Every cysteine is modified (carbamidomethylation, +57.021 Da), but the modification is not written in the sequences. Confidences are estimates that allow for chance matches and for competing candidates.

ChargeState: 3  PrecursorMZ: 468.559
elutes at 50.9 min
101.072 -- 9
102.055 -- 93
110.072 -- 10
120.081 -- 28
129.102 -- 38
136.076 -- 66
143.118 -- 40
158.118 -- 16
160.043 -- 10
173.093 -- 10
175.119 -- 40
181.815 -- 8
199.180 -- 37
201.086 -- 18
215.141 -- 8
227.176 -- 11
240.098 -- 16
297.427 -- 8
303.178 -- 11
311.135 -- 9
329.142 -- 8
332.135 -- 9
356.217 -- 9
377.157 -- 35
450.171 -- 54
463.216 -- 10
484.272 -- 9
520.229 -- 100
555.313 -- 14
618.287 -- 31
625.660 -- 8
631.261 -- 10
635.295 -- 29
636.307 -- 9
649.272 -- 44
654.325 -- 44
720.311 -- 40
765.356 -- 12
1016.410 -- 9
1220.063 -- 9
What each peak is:
175.12  y1+ +R
303.18  y2+ +Q
520.23  y4+ +GC
649.27  y5+ +E
720.31  y6+ +A
227.18  b2+ +LL
356.22  b3+ +E
484.27  b4+ +Q
555.31  b5+ +A
631.26  y5-H2O+
199.18  a2+
101.07  immonium Q
102.06  immonium E
Putative peptide: LLEQAEAEGCQR (99%)
Formula: C56H94N18O22S
Theoretical neutral mass: 1402.6511 Da
Protein match: Tumor necrosis factor receptor superfamily member 10D (TNFRSF10D, Q9UBN6)
Organism: Homo sapiens
Order not fixed by the main ion series: G9-C10

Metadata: Source organism: Homo sapiens. Protease: trypsin. Acquired with HCD fragmentation.